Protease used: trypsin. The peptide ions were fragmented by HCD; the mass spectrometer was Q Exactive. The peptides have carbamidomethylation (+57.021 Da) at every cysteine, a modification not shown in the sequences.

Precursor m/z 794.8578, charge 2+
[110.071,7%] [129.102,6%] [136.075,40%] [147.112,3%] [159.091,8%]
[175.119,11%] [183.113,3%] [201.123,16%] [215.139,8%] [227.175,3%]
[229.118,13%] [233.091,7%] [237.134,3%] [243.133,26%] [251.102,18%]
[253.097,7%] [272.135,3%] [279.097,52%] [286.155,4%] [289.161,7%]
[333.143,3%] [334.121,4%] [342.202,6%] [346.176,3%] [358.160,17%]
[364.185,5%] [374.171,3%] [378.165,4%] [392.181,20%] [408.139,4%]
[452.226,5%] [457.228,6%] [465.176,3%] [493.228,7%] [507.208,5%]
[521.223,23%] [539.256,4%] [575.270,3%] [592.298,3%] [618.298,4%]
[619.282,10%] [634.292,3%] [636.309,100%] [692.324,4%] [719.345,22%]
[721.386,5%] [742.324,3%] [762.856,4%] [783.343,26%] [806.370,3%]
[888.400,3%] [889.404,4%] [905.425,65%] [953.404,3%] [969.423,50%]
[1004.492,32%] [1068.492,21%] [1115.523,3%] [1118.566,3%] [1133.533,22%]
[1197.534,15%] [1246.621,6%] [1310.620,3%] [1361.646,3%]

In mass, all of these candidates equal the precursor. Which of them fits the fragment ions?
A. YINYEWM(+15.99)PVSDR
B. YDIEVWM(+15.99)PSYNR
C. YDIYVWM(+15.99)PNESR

Answer B: YDIEVWM(+15.99)PSYNR.

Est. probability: 99%
Identified fragments: [(636.309, "y5"), (905.425, "y7-CH4SO"), (279.097, "b2"), (969.423, "y7"), (136.075, "imm(Y)"), (1004.492, "y8-CH4SO"), (243.133, "int. IE"), (783.343, "y6"), (521.223, "b4"), (1133.533, "y9-CH4SO"), (719.345, "y6-CH4SO"), (1068.492, "y8"), (392.181, "b3"), (251.102, "a2"), (358.160, "int. DIE"), (201.123, "int. DI-CO"), (1197.534, "y9"), (229.118, "int. DI"), (175.119, "y1"), (619.282, "y5-NH3"), (159.091, "imm(W)"), (215.139, "int. IE-CO"), (289.161, "y2"), (493.228, "a4"), (457.228, "int. DIEV"), (1246.621, "y10-CH4SO"), (342.202, "int. IEV"), (364.185, "a3"), (452.226, "y3"), (334.121, "int. WM(+15.99)"), (889.404, "b7-CH4SO"), (286.155, "int. VW"), (539.256, "y4"), (762.856, "parent-CH4SO^2"), (618.298, "y5-H2O"), (272.135, "y2-NH3"), (374.171, "b3-H2O"), (1361.646, "y11-CH4SO"), (953.404, "b7"), (1310.620, "y10"), (806.370, "b6")]